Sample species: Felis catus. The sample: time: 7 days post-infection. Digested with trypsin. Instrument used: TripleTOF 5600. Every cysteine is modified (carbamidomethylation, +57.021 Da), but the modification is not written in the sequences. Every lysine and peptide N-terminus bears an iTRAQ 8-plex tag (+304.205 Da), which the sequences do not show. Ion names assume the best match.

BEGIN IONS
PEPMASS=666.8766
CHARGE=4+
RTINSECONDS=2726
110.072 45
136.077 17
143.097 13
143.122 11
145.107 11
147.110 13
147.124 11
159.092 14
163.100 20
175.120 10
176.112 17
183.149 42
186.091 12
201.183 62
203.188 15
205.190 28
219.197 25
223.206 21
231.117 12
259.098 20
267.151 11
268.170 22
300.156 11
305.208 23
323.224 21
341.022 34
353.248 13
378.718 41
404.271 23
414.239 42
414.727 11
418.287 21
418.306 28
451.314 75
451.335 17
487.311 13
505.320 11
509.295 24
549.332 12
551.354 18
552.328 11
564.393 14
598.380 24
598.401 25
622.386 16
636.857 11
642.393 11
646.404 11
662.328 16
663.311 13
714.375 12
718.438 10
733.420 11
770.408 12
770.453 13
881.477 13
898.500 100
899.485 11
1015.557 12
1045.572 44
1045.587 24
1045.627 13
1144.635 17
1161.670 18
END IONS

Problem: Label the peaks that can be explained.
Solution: 451.314 y1, 598.380 y2, 899.485 y5, 505.320 b2, 642.393 b3, 378.718 b4^2+, 414.239 b5^2+, 898.500 b6, 1045.572 b7, 1144.635 b8, 636.857 b9^2+, 487.311 b2-H2O, 881.477 b6-NH3, 733.420 b11-NH3^2+, 300.156 internal GLE, 110.072 imm(H)

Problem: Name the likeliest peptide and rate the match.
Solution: LSHNAAFVQIPIGLEGDFK (0.99)

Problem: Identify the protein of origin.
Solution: Elongation factor G, mitochondrial (GFM1, A0ABI7WXX5), residues 197 to 215.

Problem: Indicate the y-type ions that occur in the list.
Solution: y1, y2 and y5.

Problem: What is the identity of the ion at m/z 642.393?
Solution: m/z 642.393 is assigned as b3, that is, the first 3 residues (LSH), charge 1+.

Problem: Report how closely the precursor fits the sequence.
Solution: The calculated value is m/z 666.8797, and the resulting error is -4.6 ppm.